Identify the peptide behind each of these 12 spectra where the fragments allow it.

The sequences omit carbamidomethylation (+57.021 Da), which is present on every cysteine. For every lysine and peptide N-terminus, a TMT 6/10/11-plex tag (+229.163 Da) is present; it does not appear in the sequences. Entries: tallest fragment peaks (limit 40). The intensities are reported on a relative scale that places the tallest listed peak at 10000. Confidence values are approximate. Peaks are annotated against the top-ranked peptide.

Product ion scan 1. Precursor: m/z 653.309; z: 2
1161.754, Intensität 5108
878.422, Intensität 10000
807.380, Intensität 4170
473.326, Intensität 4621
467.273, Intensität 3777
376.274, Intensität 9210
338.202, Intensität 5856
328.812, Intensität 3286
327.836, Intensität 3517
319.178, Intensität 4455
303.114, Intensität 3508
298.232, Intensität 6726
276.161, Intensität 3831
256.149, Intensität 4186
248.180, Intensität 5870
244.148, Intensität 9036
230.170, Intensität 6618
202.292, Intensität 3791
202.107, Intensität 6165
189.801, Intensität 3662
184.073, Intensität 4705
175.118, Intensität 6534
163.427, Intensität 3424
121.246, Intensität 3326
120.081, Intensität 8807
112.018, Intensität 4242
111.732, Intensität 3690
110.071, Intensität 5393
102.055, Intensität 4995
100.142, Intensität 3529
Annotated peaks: no ion series assigned
Sequences that fit: unidentified
Observed mass: 1304.603 Da

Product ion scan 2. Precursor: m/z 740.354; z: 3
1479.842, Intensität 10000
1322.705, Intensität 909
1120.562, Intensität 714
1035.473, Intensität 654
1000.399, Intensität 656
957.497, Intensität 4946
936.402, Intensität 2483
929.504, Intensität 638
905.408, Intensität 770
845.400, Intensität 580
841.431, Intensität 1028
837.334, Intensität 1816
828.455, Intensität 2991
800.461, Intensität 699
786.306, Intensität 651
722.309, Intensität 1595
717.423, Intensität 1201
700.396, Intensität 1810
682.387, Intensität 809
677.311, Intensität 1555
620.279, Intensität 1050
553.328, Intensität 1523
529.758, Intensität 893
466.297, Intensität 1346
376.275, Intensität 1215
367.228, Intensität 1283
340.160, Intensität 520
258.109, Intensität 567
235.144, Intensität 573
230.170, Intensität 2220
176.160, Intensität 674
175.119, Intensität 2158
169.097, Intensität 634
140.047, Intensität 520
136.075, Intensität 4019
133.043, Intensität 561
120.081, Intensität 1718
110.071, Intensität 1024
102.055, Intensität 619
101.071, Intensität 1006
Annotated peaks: 101.071: Imm-Q; 102.055: Imm-E; 110.071: Imm-H; 120.081: Imm-F; 136.075: Imm-Y; 175.119: y1; 230.170: cleaved tag; 258.109: int QE; 367.228: b1; 466.297: b2; 553.328: b3; 682.387: b4-H2O; 700.396: b4; 722.309: y6-CH4SO; 786.306: y6; 800.461: a5; 828.455: b5; 837.334: y7-CH4SO; 929.504: a6; 936.402: y8-CH4SO; 957.497: b6; 1000.399: y8; 1035.473: y9-CH4SO; 1120.562: b7
Sequences that fit:
#1 HVSFQEYVVDGEDYM[+15.9949]R | 90%
Modifications: oxidation on M15; Theoretical neutral mass: 2218.0204 Da; Intensity explained: 63%; Bonds covered: 10 of 15; Observed mass: 2218.040 Da

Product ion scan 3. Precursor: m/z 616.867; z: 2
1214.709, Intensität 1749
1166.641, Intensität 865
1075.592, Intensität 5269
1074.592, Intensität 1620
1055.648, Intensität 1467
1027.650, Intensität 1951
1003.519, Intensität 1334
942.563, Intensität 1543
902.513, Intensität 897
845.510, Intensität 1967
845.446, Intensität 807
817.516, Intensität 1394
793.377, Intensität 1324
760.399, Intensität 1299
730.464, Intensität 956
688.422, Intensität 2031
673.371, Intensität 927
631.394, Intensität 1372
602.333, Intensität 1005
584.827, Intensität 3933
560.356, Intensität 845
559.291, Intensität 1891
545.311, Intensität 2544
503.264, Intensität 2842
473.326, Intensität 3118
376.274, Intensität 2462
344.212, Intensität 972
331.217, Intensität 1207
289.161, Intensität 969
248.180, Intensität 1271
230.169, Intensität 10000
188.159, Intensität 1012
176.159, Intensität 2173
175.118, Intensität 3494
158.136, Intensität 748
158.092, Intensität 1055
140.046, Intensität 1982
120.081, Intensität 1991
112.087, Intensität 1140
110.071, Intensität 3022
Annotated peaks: 230.169: cleaved tag; 331.217: b1; 376.274: y1; 473.326: y2; 503.264: b3; 560.356: y3; 602.333: b4; 631.394: y4; 673.371: b5; 730.464: y5; 760.399: b6; 902.513: y7
Sequences that fit:
#1 TGDVASPK | 98%
Modifications: only the fixed ones; Theoretical neutral mass: 1231.7178 Da; Intensity explained: 34%; Bonds covered: 6 of 7; Observed mass: 1231.719 Da

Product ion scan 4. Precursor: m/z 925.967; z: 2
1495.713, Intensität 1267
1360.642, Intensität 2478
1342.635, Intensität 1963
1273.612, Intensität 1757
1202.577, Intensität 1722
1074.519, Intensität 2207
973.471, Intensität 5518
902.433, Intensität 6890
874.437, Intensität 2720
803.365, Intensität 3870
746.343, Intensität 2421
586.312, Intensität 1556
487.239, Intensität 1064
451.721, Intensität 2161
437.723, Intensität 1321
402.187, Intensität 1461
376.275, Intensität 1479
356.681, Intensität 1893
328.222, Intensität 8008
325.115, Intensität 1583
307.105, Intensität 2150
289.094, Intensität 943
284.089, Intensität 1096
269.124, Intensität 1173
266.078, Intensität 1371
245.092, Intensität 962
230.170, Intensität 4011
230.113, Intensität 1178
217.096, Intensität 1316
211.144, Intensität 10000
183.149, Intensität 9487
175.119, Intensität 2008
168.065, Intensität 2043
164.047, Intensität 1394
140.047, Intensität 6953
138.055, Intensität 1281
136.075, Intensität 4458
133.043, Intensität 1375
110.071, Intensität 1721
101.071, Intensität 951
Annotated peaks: 101.071: Imm-Q; 133.043: Imm-C(cam); 136.075: Imm-Y; 230.170: cleaved tag; 328.222: y3; 586.312: b3; 746.343: b4; 803.365: b5; 874.437: a6; 902.433: b6; 973.471: b7; 1074.519: b8; 1202.577: b9; 1273.612: b10; 1342.635: b11-H2O; 1360.642: b11
Sequences that fit:
#1 NNQCGVATQASYPLV | 99%
Modifications: only the fixed ones; Theoretical neutral mass: 1849.9195 Da; Intensity explained: 48%; Bonds covered: 10 of 14; Observed mass: 1849.919 Da

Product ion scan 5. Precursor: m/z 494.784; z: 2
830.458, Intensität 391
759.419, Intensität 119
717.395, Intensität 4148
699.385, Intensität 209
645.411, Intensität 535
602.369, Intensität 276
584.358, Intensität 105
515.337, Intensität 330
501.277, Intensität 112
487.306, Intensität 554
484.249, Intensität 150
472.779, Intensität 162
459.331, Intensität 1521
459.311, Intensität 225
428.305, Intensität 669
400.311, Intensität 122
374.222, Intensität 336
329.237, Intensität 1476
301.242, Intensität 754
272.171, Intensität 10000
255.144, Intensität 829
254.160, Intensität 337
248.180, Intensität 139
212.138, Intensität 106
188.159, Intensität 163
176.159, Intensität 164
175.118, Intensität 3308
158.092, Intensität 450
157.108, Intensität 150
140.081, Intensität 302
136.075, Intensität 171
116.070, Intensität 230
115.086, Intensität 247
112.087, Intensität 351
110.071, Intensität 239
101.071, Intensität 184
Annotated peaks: 112.087: Imm-R-NH3; 157.108: y1-H2O; 158.092: y1-NH3; 175.118: y1; 254.160: y2-H2O; 255.144: y2-NH3; 272.171: y2; 301.242: a1; 329.237: b1; 400.311: a2; 428.305: b2; 515.337: b3; 584.358: b4-H2O; 602.369: b4; 699.385: b5-H2O; 717.395: b5
Sequences that fit:
#1 VVSSDPR | 90%
Modifications: only the fixed ones; Theoretical neutral mass: 987.5552 Da; Intensity explained: 80%; Bonds covered: 6 of 6; Observed mass: 987.553 Da

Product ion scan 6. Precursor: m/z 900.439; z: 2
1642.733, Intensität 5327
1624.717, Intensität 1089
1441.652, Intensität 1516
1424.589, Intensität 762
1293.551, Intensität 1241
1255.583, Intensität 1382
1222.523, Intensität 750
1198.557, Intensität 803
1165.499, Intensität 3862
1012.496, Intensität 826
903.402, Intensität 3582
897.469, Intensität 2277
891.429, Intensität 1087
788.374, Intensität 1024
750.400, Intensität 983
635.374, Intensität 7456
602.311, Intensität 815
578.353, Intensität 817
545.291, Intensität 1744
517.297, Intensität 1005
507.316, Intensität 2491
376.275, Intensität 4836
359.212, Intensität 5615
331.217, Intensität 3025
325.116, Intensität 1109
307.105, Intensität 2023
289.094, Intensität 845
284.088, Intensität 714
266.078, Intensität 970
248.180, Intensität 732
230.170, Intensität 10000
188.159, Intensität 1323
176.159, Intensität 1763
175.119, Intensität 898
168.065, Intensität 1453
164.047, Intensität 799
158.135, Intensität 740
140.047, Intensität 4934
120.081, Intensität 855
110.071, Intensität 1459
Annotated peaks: no ion series assigned
Sequences that fit: not identified
Observed mass: 1798.863 Da

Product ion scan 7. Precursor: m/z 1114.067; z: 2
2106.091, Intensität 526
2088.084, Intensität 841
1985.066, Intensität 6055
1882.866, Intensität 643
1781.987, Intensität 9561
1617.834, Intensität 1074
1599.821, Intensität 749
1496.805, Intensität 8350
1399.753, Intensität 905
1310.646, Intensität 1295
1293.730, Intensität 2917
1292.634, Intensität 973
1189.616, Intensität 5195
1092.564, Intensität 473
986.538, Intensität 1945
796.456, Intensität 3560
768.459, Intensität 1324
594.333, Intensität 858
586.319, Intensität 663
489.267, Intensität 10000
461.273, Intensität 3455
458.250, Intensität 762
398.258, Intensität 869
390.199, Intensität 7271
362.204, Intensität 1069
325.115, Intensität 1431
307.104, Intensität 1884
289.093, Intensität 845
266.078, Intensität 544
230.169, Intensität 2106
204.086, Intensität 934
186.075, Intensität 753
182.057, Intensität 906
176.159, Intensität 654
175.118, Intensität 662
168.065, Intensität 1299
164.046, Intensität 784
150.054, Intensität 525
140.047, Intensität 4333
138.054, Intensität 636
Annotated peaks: no ion series assigned
Sequences that fit: unidentified
Observed mass: 2226.119 Da

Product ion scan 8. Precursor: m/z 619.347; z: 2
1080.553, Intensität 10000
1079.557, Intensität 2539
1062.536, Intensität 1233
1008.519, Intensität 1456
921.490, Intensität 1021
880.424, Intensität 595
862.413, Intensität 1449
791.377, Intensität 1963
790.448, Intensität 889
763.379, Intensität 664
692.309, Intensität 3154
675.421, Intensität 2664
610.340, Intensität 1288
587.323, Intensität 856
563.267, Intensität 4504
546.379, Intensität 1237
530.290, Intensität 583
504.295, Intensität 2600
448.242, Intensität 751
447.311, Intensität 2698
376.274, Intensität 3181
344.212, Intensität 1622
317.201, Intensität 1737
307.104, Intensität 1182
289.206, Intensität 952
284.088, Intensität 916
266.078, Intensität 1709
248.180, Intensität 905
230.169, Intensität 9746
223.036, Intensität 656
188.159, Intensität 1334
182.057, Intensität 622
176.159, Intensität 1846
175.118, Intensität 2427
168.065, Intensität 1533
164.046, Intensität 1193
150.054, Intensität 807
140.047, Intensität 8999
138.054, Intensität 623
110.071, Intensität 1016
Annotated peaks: 230.169: cleaved tag; 376.274: y1; 447.311: y2; 448.242: b2; 546.379: y3; 563.267: b3; 610.340: parent-H2O++; 675.421: y4; 692.309: b4; 763.379: a5; 790.448: y5; 791.377: b5; 862.413: b6
Sequences that fit:
#1 M[+15.9949]ADEVAK | 85%
Modifications: oxidation on M1; Theoretical neutral mass: 1236.6790 Da; Intensity explained: 40%; Bonds covered: 5 of 6; Observed mass: 1236.679 Da

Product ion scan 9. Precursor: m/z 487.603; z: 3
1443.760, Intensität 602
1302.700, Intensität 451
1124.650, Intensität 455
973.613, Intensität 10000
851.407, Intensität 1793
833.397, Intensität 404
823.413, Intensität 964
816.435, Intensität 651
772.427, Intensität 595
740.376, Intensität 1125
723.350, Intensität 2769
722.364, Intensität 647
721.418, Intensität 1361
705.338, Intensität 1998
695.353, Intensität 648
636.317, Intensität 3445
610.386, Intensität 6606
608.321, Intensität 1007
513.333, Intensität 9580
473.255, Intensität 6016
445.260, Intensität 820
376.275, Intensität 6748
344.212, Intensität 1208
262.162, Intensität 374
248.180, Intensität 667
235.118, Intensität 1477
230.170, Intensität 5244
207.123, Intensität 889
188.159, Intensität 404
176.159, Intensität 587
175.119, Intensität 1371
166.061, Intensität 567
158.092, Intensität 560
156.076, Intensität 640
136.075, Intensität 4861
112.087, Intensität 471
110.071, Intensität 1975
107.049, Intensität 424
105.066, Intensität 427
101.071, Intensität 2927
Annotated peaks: 101.071: Imm-Q; 110.071: Imm-H; 136.075: Imm-Y; 207.123: int PH-CO; 230.170: cleaved tag; 235.118: int PH; 344.212: b1; 376.275: y1; 445.260: a2; 473.255: b2; 513.333: y2; 608.321: a3; 610.386: y3; 636.317: b3; 695.353: a4; 705.338: b4-H2O; 721.418: y4-NH3; 723.350: b4; 823.413: a5; 833.397: b5-H2O; 851.407: b5
Sequences that fit:
#1 NEYSQPHK | 98%
Modifications: only the fixed ones; Theoretical neutral mass: 1459.7825 Da; Intensity explained: 75%; Bonds covered: 7 of 7; Observed mass: 1459.787 Da

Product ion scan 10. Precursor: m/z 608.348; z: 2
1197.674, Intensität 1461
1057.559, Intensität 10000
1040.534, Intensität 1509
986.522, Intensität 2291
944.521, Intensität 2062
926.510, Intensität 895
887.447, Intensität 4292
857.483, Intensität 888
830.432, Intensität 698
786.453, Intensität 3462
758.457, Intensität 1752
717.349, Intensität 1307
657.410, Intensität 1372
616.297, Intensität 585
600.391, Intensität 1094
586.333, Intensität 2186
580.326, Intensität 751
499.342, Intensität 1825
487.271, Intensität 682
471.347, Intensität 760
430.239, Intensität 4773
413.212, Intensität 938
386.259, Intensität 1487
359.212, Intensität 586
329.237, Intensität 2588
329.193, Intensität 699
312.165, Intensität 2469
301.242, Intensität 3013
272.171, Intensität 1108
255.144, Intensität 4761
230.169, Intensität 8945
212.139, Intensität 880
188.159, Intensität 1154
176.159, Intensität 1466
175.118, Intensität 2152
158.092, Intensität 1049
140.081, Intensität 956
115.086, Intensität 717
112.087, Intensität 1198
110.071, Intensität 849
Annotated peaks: 112.087: Imm-R-NH3; 158.092: y1-NH3; 175.118: y1; 230.169: cleaved tag; 255.144: y2-NH3; 272.171: y2; 359.212: b1; 487.271: b2; 857.483: b6; 926.510: b7-H2O; 944.521: b7
Sequences that fit:
#1 EQLIGSSPR | 85%
Modifications: only the fixed ones; Theoretical neutral mass: 1214.6822 Da; Intensity explained: 30%; Bonds covered: 5 of 8; Observed mass: 1214.681 Da

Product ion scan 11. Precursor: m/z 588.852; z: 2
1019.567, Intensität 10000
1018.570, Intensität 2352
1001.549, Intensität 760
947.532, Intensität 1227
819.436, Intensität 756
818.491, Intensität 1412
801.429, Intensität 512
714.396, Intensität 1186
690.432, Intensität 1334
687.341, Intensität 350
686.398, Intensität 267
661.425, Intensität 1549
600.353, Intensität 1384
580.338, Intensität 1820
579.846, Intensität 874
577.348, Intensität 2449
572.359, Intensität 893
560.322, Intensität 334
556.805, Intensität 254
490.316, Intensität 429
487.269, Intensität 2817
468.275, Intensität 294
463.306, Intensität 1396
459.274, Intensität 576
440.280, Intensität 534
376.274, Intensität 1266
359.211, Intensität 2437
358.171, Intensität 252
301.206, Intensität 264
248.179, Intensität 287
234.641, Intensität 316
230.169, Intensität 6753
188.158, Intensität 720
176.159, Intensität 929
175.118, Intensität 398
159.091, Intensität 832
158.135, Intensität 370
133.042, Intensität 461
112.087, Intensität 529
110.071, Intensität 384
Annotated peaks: 230.169: cleaved tag; 301.206: b1; 376.274: y1; 490.316: y2; 572.359: b4; 579.846: parent-H2O++; 580.338: parent-NH3++; 686.398: y4-H2O; 801.429: b6
Sequences that fit:
#1 AATVDNK | 65%
Observed mass: 1175.689 Da

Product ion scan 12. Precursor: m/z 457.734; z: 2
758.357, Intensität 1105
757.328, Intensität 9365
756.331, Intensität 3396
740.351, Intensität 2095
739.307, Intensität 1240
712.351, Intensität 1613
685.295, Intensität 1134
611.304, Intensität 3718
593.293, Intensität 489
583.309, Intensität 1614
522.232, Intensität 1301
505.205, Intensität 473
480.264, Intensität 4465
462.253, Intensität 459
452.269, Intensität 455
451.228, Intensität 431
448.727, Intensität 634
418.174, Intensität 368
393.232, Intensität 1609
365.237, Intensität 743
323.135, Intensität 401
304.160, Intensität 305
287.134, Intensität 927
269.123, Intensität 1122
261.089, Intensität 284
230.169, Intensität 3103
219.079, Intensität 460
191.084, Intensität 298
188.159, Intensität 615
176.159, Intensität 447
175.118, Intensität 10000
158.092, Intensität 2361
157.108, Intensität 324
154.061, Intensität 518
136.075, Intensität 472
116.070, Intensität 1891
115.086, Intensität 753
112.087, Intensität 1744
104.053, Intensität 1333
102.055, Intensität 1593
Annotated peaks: no ion series assigned
Sequences that fit: not identified
Observed mass: 913.453 Da

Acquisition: Sample species: Nematostella vectensis. Cleaved with trypsin. Recorded on Q Exactive.